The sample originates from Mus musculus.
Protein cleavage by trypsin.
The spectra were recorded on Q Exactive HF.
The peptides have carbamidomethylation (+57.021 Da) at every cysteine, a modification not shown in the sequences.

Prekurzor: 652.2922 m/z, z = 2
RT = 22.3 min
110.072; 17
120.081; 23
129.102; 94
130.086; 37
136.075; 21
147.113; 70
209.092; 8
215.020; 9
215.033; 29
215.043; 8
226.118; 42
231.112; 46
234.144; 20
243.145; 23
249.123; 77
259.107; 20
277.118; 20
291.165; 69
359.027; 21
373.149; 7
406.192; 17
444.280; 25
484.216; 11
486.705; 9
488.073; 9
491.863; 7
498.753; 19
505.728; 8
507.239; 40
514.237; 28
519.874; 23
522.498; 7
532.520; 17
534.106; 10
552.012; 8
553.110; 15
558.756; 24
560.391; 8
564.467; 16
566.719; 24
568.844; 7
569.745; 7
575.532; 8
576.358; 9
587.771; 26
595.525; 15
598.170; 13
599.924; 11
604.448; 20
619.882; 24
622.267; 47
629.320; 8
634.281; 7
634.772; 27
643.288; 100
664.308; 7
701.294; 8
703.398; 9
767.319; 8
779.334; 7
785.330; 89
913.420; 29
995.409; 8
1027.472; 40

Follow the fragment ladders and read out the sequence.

Precursor m/z = 652.2922, charge = 2+, neutral mass = 1302.570 Da.

From the C-terminus, the y series, with water plus one proton (19.018) as its origin:
y1 147.113: +128.095 = K
y2 234.144: +87.031 = S
y3 291.165: +57.021 = G
y4 406.192: +115.027 = D
y5 507.239: +101.047 = T
y6 622.267: +115.028 = D
y7 785.330: +163.063 = Y
y8 913.420: +128.090 = K
y9 1027.472: +114.052 = N
Mass difference, last y ion to MH+: 276.11 = possibly E + F

So far the sequence reads [276.11]NKYDTDGSK, with masses in place of the unread parts.

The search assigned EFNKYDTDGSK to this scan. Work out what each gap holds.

EF weighs 276.111, for the gap of 276.11.
Calculated mass 1302.573 Da; observed 1302.570 Da.

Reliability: high, 99%
Fragment matches: {"147.11": "y1", "234.14": "y2", "291.17": "y3", "406.19": "y4", "507.24": "y5", "622.27": "y6", "785.33": "y7", "913.42": "y8", "1027.47": "y9", "514.24": "y9^2+", "587.77": "y10^2+", "277.12": "b2", "129.10": "y1-18", "130.09": "y1-17", "767.32": "y7-18", "505.73": "y9-17^2+", "259.11": "b2-18", "373.15": "b3-18", "664.31": "b5-18", "779.33": "b6-18", "995.41": "b8-18", "249.12": "a2", "643.29": "p-18^2+", "243.15": "internal NK", "120.08": "Imm-F", "136.08": "Imm-Y"}